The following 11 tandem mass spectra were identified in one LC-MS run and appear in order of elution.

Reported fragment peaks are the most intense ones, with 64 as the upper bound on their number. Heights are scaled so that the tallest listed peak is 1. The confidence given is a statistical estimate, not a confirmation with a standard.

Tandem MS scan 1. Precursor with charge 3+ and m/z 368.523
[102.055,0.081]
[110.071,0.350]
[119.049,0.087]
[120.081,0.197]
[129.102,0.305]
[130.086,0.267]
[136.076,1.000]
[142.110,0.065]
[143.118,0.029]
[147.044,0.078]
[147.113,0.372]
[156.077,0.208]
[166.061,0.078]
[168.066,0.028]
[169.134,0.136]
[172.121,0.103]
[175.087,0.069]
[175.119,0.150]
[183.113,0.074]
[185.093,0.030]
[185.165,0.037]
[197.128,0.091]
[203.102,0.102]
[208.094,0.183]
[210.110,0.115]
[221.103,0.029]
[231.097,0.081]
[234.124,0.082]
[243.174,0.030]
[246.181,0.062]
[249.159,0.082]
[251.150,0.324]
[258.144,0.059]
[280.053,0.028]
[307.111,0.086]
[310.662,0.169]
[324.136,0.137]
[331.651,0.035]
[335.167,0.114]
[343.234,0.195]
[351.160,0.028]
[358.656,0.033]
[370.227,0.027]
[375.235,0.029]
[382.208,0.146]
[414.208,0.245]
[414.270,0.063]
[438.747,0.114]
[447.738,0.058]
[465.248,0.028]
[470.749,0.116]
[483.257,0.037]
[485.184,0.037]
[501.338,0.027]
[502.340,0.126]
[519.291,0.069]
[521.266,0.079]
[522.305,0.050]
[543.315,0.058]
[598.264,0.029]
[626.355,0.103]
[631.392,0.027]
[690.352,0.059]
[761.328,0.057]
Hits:
  YLHM(+15.99)EAPVK, firm
Calculated mass: 1102.5481 Da; Bonds covered: 7 of 8; Order not fixed by the main ion series: L2-H3
Assignments: 147.113: y1+ | 246.181: y2+ | 343.234: y3+ | 172.121: y3++ | 414.270: y4+ | 543.315: y5+ | 690.352: y6+ | 470.749: y8++ | 414.208: b3+ | 761.328: b6+ | 129.102: y1-H2O+ | 130.086: y1-NH3+ | 438.747: y8-CH4SO++ | 249.159: a2+ | 169.134: internal PV-CO | 197.128: internal PV | 251.150: internal LH | 485.184: internal HM(+15.99)EA | 102.055: imm. E | 110.071: imm. H | 136.076: imm. Y

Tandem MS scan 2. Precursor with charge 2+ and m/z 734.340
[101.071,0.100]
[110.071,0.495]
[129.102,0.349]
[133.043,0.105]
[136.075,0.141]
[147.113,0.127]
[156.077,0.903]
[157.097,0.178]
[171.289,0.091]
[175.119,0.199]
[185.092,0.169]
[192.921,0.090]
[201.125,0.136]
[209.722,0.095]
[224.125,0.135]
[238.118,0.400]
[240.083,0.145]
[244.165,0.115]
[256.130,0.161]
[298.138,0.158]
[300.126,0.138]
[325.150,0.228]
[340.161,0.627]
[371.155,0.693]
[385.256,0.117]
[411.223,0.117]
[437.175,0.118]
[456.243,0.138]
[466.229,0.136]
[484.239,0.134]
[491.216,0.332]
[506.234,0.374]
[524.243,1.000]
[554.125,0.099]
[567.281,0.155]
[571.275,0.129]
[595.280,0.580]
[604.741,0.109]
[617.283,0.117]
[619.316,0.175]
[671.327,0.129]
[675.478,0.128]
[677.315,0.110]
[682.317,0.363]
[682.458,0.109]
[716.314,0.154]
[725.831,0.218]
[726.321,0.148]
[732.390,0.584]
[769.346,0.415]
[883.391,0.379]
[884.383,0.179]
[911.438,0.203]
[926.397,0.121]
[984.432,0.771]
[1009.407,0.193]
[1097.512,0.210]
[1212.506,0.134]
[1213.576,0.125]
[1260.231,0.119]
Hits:
  PSADLTNSSAPSPSH, firm
Calculated mass: 1466.6638 Da; Bonds covered: 11 of 14; Order not fixed by the main ion series: P1-S2, P11-S12, P13-S14
Assignments: 156.077: y1+ | 340.161: y3+ | 524.243: y5+ | 595.280: y6+ | 682.317: y7+ | 769.346: y8+ | 883.391: y9+ | 984.432: y10+ | 1097.512: y11+ | 185.092: b2+ | 256.130: b3+ | 371.155: b4+ | 484.239: b5+ | 506.234: y5-H2O+ | 238.118: b3-H2O+ | 466.229: b5-H2O+ | 567.281: b6-H2O+ | 157.097: a2+ | 456.243: a5+ | 725.831: parent-NH3++ | 110.071: imm. H

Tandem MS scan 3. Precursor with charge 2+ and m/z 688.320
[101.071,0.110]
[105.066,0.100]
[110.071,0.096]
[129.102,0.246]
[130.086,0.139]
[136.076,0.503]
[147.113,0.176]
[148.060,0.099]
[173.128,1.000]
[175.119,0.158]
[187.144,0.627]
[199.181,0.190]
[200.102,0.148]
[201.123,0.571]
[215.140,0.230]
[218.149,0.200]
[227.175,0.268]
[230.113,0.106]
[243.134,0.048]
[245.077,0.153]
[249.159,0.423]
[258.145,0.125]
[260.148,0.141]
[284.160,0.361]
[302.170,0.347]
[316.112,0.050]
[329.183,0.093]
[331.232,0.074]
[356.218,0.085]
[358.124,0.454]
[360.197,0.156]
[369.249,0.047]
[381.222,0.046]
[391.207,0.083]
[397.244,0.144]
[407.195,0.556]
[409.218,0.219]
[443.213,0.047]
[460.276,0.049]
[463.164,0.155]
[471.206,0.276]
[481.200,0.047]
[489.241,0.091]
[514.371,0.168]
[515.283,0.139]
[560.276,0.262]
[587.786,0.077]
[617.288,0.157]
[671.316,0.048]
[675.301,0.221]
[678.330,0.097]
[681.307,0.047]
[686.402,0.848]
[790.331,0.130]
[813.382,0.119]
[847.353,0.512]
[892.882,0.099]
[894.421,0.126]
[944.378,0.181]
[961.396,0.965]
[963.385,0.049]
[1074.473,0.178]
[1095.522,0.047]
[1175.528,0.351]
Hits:
  TVTINGDDAENAR, good
Calculated mass: 1374.6375 Da; Bonds covered: 10 of 12; Order not fixed by the main ion series: T1-V2, N11-A12
Assignments: 175.119: y1+ | 360.197: y3+ | 489.241: y4+ | 560.276: y5+ | 675.301: y6+ | 790.331: y7+ | 847.353: y8+ | 961.396: y9+ | 481.200: y9++ | 1074.473: y10+ | 1175.528: y11+ | 201.123: b2+ | 302.170: b3+ | 944.378: y9-NH3+ | 284.160: b3-H2O+ | 397.244: b4-H2O+ | 173.128: a2+ | 187.144: internal TI-CO | 215.140: internal TI | 316.112: internal DAE | 329.183: internal TIN

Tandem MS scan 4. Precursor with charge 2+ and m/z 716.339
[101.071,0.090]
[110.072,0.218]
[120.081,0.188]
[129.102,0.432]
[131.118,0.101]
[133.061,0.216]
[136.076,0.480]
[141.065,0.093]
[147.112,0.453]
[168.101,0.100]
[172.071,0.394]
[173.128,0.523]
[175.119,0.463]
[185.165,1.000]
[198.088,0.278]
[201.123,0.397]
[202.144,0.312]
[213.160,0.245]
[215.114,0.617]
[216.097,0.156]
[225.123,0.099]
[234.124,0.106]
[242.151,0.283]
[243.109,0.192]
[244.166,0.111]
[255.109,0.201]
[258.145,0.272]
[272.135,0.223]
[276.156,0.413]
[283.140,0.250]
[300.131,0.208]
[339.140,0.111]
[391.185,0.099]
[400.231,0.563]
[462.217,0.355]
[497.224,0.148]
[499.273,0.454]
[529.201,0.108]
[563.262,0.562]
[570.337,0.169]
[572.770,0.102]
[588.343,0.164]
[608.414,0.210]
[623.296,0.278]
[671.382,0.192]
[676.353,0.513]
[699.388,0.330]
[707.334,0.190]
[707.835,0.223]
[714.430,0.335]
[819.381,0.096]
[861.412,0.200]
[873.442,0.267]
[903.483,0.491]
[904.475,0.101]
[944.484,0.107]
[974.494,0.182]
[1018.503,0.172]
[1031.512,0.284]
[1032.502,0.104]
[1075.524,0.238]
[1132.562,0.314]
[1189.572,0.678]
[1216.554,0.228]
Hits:
  GGGAGGGDGGILTAN(+0.98)EK, firm
Calculated mass: 1430.6638 Da; Bonds covered: 12 of 16; Order not fixed by the main ion series: G9-I11
Assignments: 147.112: y1+ | 276.156: y2+ | 391.185: y3+ | 462.217: y4+ | 563.262: y5+ | 676.353: y6+ | 903.483: y9+ | 1018.503: y10+ | 1075.524: y11+ | 1132.562: y12+ | 1189.572: y13+ | 172.071: b3+ | 243.109: b4+ | 300.131: b5+ | 529.201: b8+ | 129.102: y1-H2O+ | 258.145: y2-H2O+ | 339.140: b6-H2O+ | 215.114: a4+ | 272.135: a5+ | 707.334: parent-H2O++ | 707.835: parent-NH3++

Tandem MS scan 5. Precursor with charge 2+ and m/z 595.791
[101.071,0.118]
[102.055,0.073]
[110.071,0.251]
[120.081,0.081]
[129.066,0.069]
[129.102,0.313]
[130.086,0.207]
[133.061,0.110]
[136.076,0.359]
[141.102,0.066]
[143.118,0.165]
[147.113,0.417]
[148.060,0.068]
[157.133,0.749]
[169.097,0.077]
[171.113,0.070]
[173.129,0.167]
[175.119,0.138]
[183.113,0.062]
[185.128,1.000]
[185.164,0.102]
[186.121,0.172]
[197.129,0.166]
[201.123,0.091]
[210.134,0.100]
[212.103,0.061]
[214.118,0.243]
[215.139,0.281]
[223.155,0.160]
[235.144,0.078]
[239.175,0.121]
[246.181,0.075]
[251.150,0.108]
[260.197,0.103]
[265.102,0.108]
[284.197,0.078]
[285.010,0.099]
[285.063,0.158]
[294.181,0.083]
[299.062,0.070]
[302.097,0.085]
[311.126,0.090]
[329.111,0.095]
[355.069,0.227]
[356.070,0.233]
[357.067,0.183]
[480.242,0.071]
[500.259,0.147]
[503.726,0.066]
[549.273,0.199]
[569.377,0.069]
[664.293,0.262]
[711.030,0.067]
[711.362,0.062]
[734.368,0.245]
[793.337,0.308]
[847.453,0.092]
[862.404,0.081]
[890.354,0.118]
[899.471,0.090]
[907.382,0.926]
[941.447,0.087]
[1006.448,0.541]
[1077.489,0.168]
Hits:
  LAVNEDC(+57.02)ELK, firm
Calculated mass: 1189.5649 Da; Bonds covered: 8 of 9; Order not fixed by the main ion series: C7-E8
Assignments: 147.113: y1+ | 260.197: y2+ | 549.273: y4+ | 664.293: y5+ | 793.337: y6+ | 907.382: y7+ | 1006.448: y8+ | 503.726: y8++ | 1077.489: y9+ | 185.128: b2+ | 284.197: b3+ | 129.102: y1-H2O+ | 130.086: y1-NH3+ | 890.354: y7-NH3+ | 157.133: a2+ | 143.118: internal AV-CO | 171.113: internal AV | 186.121: internal VN-CO | 214.118: internal VN | 102.055: imm. E

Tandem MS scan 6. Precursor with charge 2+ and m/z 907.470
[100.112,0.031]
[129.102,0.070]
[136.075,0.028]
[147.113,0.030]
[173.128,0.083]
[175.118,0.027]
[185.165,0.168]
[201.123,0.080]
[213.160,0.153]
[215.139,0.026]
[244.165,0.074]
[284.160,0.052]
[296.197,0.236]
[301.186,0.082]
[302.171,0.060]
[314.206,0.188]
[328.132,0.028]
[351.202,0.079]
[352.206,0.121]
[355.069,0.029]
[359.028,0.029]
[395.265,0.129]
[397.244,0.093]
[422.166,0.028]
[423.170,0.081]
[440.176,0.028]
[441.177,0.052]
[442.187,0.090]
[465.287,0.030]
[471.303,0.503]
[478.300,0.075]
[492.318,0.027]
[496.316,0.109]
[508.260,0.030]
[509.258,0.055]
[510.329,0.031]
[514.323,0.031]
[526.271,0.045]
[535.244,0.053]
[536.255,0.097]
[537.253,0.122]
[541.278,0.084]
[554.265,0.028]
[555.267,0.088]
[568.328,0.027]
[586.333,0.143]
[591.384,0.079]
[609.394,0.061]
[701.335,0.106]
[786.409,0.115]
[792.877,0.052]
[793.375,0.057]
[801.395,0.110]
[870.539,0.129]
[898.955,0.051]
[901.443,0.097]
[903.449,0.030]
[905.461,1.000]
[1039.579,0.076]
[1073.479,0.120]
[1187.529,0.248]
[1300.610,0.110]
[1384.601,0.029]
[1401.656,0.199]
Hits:
  IVTVTINGDDAEN(+0.98)ARPK, firm
Calculated mass: 1812.9218 Da; Bonds covered: 12 of 16; Order not fixed by the main ion series: I1-V2, G8-D9, A11-E12, A14-R15
Assignments: 147.113: y1+ | 244.165: y2+ | 471.303: y4+ | 586.333: y5+ | 786.409: y7+ | 901.443: y8+ | 1073.479: y10+ | 537.253: y10++ | 1187.529: y11+ | 1300.610: y12+ | 1401.656: y13+ | 701.335: y13++ | 801.395: y15++ | 213.160: b2+ | 314.206: b3+ | 514.323: b5+ | 129.102: y1-H2O+ | 792.877: y15-NH3++ | 296.197: b3-H2O+ | 395.265: b4-H2O+ | 496.316: b5-H2O+ | 609.394: b6-H2O+ | 185.165: a2+ | 898.955: parent-NH3++ | 173.128: internal VT-CO | 201.123: internal VT | 215.139: internal TI | 284.160: internal TVT-H2O | 302.171: internal TVT | 793.375: y15-NH3++ iso1

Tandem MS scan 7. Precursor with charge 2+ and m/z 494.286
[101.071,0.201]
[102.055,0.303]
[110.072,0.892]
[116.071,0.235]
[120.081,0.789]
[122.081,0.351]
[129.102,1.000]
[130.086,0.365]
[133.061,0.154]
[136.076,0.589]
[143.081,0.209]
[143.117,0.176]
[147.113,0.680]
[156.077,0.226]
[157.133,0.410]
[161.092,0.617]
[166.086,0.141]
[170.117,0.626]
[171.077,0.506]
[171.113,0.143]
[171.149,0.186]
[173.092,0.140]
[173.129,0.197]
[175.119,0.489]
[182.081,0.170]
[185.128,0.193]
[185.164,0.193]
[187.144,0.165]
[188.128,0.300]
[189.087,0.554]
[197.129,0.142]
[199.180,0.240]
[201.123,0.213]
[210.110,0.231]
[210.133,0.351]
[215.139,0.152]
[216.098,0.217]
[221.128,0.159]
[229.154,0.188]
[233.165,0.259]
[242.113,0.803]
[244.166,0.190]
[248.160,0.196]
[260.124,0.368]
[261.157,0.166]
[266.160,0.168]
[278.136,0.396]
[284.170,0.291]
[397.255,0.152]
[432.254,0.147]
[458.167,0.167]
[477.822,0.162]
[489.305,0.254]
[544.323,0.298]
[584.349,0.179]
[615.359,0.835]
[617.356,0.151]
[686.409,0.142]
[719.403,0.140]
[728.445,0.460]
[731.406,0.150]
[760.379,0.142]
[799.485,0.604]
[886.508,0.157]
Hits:
  TSAIAFLHK, firm
Calculated mass: 986.5549 Da; Bonds covered: 8 of 8; Order not fixed by the main ion series: none
Assignments: 147.113: y1+ | 284.170: y2+ | 397.255: y3+ | 544.323: y4+ | 615.359: y5+ | 728.445: y6+ | 799.485: y7+ | 886.508: y8+ | 189.087: b2+ | 260.124: b3+ | 129.102: y1-H2O+ | 130.086: y1-NH3+ | 266.160: y2-H2O+ | 171.077: b2-H2O+ | 242.113: b3-H2O+ | 161.092: a2+ | 157.133: internal AI-CO | 185.128: internal AI | 233.165: internal FL-CO | 261.157: internal FL | 110.072: imm. H | 120.081: imm. F

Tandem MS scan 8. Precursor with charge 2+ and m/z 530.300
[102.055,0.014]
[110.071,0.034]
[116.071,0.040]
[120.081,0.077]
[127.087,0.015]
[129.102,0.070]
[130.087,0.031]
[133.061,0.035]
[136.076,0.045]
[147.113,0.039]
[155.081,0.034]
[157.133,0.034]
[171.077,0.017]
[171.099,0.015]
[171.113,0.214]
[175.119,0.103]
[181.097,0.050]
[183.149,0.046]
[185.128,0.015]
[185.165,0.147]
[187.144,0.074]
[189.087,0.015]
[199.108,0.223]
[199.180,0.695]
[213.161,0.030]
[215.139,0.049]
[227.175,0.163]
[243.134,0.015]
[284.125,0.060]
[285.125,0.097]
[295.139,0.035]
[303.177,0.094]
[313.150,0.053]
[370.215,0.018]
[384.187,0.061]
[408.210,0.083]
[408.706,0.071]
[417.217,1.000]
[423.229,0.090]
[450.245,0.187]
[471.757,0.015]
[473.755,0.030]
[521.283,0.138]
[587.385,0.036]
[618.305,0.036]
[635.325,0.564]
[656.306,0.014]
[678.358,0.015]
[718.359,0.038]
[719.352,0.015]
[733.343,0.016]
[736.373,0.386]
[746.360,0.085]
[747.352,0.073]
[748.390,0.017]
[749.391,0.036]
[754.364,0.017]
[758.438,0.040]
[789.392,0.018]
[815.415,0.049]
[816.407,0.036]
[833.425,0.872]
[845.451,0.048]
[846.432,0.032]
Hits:
  LLPTNAFGAR, firm
Calculated mass: 1058.5873 Da; Bonds covered: 8 of 9; Order not fixed by the main ion series: G8-A9
Assignments: 175.119: y1+ | 303.177: y3+ | 450.245: y4+ | 521.283: y5+ | 635.325: y6+ | 736.373: y7+ | 833.425: y8+ | 417.217: y8++ | 473.755: y9++ | 227.175: b2+ | 618.305: y6-NH3+ | 718.359: y7-H2O+ | 719.352: y7-NH3+ | 815.415: y8-H2O+ | 408.210: y8-H2O++ | 408.706: y8-NH3++ | 199.180: a2+ | 171.113: internal PT-CO | 181.097: internal PT-H2O | 199.108: internal PT | 295.139: internal PTN-H2O | 313.150: internal PTN | 384.187: internal PTNA | 120.081: imm. F

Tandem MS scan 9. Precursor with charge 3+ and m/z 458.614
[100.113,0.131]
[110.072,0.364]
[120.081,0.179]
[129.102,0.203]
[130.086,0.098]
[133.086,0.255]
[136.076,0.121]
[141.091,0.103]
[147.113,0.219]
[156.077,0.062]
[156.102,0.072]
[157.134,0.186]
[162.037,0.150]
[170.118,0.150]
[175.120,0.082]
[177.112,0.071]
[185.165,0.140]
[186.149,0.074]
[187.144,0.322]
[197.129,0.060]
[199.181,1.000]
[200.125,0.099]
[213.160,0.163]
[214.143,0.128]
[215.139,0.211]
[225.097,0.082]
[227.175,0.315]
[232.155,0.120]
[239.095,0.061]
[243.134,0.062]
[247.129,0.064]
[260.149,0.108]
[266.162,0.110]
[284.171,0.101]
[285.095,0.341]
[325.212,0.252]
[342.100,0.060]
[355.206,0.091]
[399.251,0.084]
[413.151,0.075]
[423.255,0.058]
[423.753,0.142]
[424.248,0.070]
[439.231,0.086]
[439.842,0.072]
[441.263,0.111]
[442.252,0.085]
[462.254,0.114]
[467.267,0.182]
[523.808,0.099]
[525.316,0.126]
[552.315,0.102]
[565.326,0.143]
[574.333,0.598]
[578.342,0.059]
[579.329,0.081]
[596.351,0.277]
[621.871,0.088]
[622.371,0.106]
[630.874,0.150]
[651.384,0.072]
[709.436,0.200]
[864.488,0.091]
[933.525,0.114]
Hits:
  LLTLSHLAAVAHK, firm
Calculated mass: 1372.8191 Da; Bonds covered: 11 of 12; Order not fixed by the main ion series: A9-V10
Assignments: 147.113: y1+ | 284.171: y2+ | 355.206: y3+ | 525.316: y5+ | 596.351: y6+ | 709.436: y7+ | 423.753: y8++ | 933.525: y9+ | 467.267: y9++ | 523.808: y10++ | 574.333: y11++ | 630.874: y12++ | 227.175: b2+ | 129.102: y1-H2O+ | 130.086: y1-NH3+ | 266.162: y2-H2O+ | 579.329: y6-NH3+ | 565.326: y11-H2O++ | 621.871: y12-H2O++ | 199.181: a2+ | 187.144: internal LT-CO | 197.129: internal LT-H2O | 215.139: internal LT | 225.097: internal SH | 439.231: internal TLSH | 110.072: imm. H | 622.371: y12-H2O++ iso1

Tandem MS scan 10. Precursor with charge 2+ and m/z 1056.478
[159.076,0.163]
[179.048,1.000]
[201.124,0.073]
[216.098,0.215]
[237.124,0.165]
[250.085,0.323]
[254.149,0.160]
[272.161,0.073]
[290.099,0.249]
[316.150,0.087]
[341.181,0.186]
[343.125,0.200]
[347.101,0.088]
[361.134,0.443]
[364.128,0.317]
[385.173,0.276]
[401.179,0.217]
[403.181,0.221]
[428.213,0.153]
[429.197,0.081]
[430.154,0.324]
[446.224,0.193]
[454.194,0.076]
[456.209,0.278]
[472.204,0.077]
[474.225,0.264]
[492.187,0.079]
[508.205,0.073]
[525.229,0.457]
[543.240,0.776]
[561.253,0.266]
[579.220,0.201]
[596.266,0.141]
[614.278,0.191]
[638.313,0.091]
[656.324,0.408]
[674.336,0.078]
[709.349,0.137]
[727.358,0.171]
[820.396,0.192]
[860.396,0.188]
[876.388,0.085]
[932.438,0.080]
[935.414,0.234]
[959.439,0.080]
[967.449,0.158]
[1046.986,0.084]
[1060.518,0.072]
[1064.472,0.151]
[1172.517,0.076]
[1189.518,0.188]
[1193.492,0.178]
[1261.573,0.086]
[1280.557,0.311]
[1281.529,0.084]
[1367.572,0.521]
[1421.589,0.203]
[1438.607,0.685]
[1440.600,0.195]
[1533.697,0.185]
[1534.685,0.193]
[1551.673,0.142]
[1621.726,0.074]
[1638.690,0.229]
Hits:
  ASSDLSIASSEEDKLSQNAC(+57.02), firm
Calculated mass: 2110.9325 Da; Bonds covered: 16 of 19; Order not fixed by the main ion series: A1-S2, S3-D4, K14-L15
Assignments: 179.048: y1+ | 250.085: y2+ | 364.128: y3+ | 492.187: y4+ | 579.220: y5+ | 820.396: y7+ | 935.414: y8+ | 1064.472: y9+ | 1193.492: y10+ | 1280.557: y11+ | 1367.572: y12+ | 1438.607: y13+ | 1551.673: y14+ | 159.076: b2+ | 361.134: b4+ | 474.225: b5+ | 561.253: b6+ | 674.336: b7+ | 967.449: b19++ | 347.101: y3-NH3+ | 1421.589: y13-NH3+ | 1533.697: y14-H2O+ | 1534.685: y14-NH3+ | 343.125: b4-H2O+ | 456.209: b5-H2O+ | 543.240: b6-H2O+ | 656.324: b7-H2O+ | 727.358: b8-H2O+ | 446.224: a5+ | 201.124: internal LS | 216.098: internal SQ | 254.149: internal SIA-H2O | 272.161: internal SIA | 290.099: internal SSD | 316.150: internal SDL | 401.179: internal SQNA | 403.181: internal SSDL

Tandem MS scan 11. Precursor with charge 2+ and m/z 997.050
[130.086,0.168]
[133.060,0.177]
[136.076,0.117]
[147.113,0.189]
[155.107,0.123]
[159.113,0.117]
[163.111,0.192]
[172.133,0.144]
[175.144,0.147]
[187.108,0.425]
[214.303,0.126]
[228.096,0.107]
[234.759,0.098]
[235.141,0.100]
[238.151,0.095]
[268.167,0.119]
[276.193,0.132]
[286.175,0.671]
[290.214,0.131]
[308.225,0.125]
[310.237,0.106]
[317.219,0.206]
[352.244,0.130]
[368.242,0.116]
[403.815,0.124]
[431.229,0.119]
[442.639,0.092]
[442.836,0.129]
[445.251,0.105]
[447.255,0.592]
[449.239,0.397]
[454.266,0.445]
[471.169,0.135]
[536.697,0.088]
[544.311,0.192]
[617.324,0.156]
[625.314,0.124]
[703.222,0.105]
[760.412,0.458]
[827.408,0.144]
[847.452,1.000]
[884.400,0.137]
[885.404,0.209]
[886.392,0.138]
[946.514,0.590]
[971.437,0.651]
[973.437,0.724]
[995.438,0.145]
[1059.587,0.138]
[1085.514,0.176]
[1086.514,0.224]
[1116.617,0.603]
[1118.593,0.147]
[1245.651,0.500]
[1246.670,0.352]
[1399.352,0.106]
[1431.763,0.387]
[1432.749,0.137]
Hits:
  SVVYLSVEGLVSSVQEGIK, firm
Calculated mass: 1992.0779 Da; Bonds covered: 12 of 18; Order not fixed by the main ion series: S1-V2, S6-V7, S13-E16, G17-I18
Assignments: 147.113: y1+ | 317.219: y3+ | 760.412: y7+ | 847.452: y8+ | 946.514: y9+ | 1059.587: y10+ | 1116.617: y11+ | 1245.651: y12+ | 1431.763: y14+ | 187.108: b2+ | 286.175: b3+ | 449.239: b4+ | 130.086: y1-NH3+ | 268.167: b3-H2O+ | 431.229: b4-H2O+ | 544.311: b5-H2O+ | 159.113: a2+ | 136.076: imm. Y

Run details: The biological material was derived from Homo sapiens. Sample conditions: extract: multidrug inhibitor bead kinase enrichment; method: 2 m monolithic silica-C18 column, Q Exactive. Precursors were fragmented using HCD.